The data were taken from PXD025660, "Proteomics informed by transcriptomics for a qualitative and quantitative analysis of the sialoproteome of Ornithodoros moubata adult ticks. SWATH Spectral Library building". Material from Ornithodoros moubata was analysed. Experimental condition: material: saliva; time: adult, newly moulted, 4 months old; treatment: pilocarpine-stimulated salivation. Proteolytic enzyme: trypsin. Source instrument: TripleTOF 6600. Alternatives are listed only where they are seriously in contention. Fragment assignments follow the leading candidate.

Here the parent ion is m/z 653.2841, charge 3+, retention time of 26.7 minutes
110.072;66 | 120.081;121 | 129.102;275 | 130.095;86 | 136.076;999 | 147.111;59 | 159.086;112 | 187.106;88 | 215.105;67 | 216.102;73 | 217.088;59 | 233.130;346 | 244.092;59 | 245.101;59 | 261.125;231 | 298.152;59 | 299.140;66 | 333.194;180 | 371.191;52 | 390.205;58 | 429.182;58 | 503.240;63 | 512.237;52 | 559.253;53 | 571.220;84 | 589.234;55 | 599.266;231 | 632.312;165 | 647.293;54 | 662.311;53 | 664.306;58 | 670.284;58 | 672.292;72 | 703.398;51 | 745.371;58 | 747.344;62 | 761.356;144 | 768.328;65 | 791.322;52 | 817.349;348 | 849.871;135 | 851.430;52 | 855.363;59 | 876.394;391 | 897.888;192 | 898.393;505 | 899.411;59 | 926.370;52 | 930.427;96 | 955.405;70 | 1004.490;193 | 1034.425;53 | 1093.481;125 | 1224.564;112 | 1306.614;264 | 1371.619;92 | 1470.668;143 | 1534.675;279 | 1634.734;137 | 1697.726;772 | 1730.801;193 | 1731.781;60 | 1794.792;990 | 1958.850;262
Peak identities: 129.102 (y1-H2O), 136.076 (imm(Y)), 147.111 (y1), 233.130 (a2), 261.125 (b2), 333.194 (y2), 571.220 (PYYM(ox) internal), 599.266 (b9^2), 632.312 (y5), 647.293 (p-H2O^3), 670.284 (b5-CH4SO), 761.356 (y6), 791.322 (b6), 876.394 (y7), 897.888 (y14^2), 1004.490 (y8), 1224.564 (y10), 1371.619 (y11), 1470.668 (y12-CH4SO), 1534.675 (y12), 1697.726 (y13), 1730.801 (y14-CH4SO), 1731.781 (y14-CH4SO M+1), 1794.792 (y14)
Ranking:
- YPYYM(ox)GYKDEGNQWK, probability 0.99
Elemental formula: C91H120N20O27S; Calculated monoisotopic mass: 1956.8353 Da; Share of listed intensity explained: 61%; Backbone bonds with an ion: 12 of 14; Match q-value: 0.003; Observed mass: 1956.830 Da